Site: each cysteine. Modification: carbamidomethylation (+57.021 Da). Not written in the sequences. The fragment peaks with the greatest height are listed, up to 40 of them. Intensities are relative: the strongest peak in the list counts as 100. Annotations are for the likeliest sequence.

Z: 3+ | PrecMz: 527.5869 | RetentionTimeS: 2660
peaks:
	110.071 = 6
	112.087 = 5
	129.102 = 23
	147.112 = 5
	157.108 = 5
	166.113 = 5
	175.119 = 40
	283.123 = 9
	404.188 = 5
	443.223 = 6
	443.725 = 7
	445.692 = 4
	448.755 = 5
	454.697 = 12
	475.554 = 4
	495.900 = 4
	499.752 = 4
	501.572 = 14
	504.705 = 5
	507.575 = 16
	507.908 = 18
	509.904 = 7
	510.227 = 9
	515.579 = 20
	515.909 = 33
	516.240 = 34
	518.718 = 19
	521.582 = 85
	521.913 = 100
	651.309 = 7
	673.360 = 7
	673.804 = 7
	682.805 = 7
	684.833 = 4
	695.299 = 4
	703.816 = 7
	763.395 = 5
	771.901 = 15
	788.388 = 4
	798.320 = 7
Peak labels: -
Best hit: unassigned
Observed mass: 1579.739 Da

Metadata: The study covers Homo sapiens and Mus musculus. Proteins were proteolysed with trypsin. Measured on Q Exactive.